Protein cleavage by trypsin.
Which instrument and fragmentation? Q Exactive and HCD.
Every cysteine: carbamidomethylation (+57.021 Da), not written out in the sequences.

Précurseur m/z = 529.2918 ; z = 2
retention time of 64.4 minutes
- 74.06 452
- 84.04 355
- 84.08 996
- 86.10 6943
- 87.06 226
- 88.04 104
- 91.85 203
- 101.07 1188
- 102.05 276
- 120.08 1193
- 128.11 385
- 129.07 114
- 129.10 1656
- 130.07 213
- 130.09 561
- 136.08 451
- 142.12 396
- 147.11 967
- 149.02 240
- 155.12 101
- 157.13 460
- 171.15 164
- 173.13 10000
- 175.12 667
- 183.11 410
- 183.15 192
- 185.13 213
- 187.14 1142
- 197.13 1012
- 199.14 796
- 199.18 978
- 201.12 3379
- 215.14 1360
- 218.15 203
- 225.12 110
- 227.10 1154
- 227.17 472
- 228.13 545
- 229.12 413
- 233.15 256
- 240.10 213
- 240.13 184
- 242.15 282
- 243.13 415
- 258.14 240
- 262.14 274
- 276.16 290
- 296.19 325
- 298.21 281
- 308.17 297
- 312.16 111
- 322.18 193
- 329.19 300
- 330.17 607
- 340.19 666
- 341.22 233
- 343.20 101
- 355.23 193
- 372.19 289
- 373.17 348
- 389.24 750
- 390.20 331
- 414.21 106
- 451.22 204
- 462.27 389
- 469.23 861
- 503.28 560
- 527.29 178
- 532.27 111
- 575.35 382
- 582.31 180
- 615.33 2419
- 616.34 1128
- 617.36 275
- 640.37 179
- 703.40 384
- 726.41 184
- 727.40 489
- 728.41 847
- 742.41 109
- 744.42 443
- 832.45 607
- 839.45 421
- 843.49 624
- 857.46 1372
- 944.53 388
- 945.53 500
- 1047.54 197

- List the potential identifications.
  TVELPELEK
Est. probability: 0.99

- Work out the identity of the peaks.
  y1 (147.11); y2 (276.16); y3 (389.24); y5 (615.33); y5++ (308.17); y6 (728.41); y7 (857.46); b2 (201.12); b3 (330.17); y1-H2O (129.10); y1-NH3 (130.09); y2-H2O (258.14); y7-H2O (839.45); b2-H2O (183.11); b3-H2O (312.16); a1 (74.06); a2 (173.13); int. EL-H2O (225.12); int. PE (227.10); int. VE (229.12); int. EL (243.13); int. ELP-H2O (322.18); int. ELP (340.19); int. ELPE (469.23); immonium E-H2O (84.04); immonium K-NH3 (84.08); immonium L/I (86.10); immonium E (102.05)
Likely co-fragmented peptide: ITVQLLQDK, 2+, precursor 529.32. Ions: b2 (215.14); y3 (390.20); y4 (503.28); y6 (744.42); y7 (843.49); y8 (944.53)